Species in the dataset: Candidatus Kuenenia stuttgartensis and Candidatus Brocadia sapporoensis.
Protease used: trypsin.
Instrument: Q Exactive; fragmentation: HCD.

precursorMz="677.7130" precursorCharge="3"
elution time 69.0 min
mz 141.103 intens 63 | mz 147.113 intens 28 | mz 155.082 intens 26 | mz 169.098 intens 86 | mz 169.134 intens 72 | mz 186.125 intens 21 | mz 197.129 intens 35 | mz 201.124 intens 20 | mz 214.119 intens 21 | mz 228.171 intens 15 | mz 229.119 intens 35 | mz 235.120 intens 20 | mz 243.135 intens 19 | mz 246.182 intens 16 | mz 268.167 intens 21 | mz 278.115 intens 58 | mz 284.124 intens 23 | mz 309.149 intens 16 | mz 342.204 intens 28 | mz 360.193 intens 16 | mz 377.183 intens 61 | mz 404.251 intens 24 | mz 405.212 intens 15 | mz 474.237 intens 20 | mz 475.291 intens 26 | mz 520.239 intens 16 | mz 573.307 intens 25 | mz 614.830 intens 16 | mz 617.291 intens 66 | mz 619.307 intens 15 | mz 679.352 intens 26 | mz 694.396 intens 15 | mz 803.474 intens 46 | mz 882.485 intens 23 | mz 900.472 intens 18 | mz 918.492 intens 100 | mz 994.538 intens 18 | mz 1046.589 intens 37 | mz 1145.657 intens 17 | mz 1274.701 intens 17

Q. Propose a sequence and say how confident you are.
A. APVYNVIEVKN(deam)GGTIAGTVK
Probability: 99%

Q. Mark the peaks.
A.
147.11 → y1 +K
246.18 → y2 +V
404.25 → y4 +GT
475.29 → y5 +A
918.49 → y10
1046.59 → y11 +K
1145.66 → y12 +V
1274.70 → y13 +E
694.40 → y14++ +I
882.49 → y17++ +YNV
169.10 → b2 +AP
268.17 → b3 +V
614.83 → b11++
228.17 → y2-H2O
141.10 → a2
169.13 → internal PV-CO
186.13 → internal NV-CO
197.13 → internal PV
201.12 → internal TV
214.12 → internal NV
229.12 → internal EV
243.14 → internal IE
278.12 → internal YN
342.20 → internal VIE
360.19 → internal PVY
377.18 → internal VYN
474.24 → internal PVYN
573.31 → internal PVYNV

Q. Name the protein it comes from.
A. Rhamnogalacturonan lyase domain-containing protein (kustd1713, Q1PZE4, Kuenenia stuttgartiensis), residues 35 to 54 (not unique: other genes encoding it, 1).

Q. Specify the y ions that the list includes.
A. y1, y2, y4, y5, y10, y11, y12, y13, y14 and y17.

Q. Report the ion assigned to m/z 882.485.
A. m/z 882.485 is due to y17++, that is, the last 17 residues (YNVIEVKNGGTIAGTVK), charge 2+.

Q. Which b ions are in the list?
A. b2, b3 and b11.